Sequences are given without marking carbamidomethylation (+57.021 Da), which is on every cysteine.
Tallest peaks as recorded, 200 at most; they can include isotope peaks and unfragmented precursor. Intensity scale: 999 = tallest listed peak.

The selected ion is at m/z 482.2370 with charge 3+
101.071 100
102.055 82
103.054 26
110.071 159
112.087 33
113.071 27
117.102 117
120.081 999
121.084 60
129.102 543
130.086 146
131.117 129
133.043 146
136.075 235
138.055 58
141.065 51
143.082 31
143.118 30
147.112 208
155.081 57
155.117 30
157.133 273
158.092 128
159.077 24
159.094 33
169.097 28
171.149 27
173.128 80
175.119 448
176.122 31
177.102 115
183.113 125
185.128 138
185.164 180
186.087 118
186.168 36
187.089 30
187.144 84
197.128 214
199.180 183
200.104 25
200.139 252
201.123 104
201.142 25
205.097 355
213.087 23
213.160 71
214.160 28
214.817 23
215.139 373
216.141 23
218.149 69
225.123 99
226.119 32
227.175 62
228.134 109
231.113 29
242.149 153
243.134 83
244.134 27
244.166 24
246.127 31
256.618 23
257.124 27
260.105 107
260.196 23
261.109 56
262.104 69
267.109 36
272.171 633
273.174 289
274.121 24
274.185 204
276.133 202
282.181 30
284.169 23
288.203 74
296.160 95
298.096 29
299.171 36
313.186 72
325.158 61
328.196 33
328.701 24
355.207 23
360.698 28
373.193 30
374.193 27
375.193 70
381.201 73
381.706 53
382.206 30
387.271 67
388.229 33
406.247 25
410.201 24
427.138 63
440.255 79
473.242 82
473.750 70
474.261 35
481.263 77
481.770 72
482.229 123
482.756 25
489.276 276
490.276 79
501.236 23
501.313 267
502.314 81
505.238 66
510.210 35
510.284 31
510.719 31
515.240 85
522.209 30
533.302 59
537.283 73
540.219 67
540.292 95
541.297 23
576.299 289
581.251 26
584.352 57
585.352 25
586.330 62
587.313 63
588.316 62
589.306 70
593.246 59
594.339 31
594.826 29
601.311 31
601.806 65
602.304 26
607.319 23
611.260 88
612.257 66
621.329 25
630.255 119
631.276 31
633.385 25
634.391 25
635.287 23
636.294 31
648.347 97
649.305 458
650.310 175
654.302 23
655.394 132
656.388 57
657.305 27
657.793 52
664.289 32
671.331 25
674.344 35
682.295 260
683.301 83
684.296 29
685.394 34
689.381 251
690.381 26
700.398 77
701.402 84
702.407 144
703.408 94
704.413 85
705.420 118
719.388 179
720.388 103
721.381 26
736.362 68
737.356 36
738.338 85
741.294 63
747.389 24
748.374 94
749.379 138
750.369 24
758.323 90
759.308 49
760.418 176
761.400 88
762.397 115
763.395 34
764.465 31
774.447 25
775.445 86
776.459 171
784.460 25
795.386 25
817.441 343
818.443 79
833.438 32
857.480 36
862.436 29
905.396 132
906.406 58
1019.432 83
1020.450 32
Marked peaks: 147.112 y1, 218.149 y2, 355.207 y3, 515.240 y4, 758.323 y6, 905.396 y7, 1019.432 y8, 242.149 b2, 313.186 b3, 129.102 y1-H2O, 130.086 y1-NH3, 200.139 y2-H2O, 201.123 y2-NH3, 741.294 y6-NH3, 657.305 y11-H2O++, 657.793 y11-NH3++, 225.123 b2-NH3, 296.160 b3-NH3, 101.071 imm(Q), 110.071 imm(H), 120.081 imm(F), 133.043 imm(C(cam)), 121.084 imm(F) M+1, 201.142 y2-H2O M+1, 906.406 y7 M+1
Best candidate: IQALNFQDCHAK
Confidence in the match: very high
Monoisotopic mass: 1443.6929 Da; Error: -2.6 ppm; Cleavages seen: 9 of 11; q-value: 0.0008; Precursor neutral mass: 1443.689 Da; Residues whose order the peaks leave open: I1-Q2, Q7-D8

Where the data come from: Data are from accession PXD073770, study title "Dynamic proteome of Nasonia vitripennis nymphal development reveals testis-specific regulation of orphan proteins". In terms of species, the sample is from Nasonia vitripennis. enzyme=trypsin. The instrument in this experiment was Q Exactive HF.